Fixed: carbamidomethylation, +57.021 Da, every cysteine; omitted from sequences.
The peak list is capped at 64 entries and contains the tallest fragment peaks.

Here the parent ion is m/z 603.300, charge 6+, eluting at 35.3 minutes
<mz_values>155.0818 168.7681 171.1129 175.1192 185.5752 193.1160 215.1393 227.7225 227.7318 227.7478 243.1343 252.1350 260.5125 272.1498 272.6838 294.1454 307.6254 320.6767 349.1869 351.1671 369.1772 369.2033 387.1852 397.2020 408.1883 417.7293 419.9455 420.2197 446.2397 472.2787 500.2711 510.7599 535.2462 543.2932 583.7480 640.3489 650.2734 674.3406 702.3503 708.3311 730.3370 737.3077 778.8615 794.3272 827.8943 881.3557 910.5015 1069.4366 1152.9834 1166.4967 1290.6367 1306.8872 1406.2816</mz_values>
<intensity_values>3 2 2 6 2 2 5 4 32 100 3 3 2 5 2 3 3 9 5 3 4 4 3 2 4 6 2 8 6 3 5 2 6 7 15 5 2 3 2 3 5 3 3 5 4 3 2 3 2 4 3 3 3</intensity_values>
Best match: ELSGLPSGPSVGSGPPPPPPGPPPPPVPTSSGSDDSASR
Estimated confidence: fairly confident, 90%
Elemental formula: C157H244N42O56 | Theoretical neutral mass: 3613.7536 Da | Matched intensity: 32% | Residues whose order the peaks leave open: E1-L2, S3-G4, P6-P23, P25-V27, T29-S30, S36-S38
Peak labels:
  175.1192 y1
  215.1393 a2
  243.1343 b2
  252.1350 int GPP
  349.1869 int GPPP
  369.1772 b4-H2O
  387.1852 b4
  420.2197 y4
  446.2397 int PPPPG
  472.2787 a5
  500.2711 b5
  535.2462 y5
  543.2932 int PPPPPG
  583.7480 y12 2+
  650.2734 y6
  730.3370 y15 2+
  737.3077 y7
  778.8615 y16 2+
  794.3272 y8
  881.3557 y9
  1069.4366 y11
  1166.4967 y12

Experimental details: The sample was digested using trypsin. Fragmentation | HCD.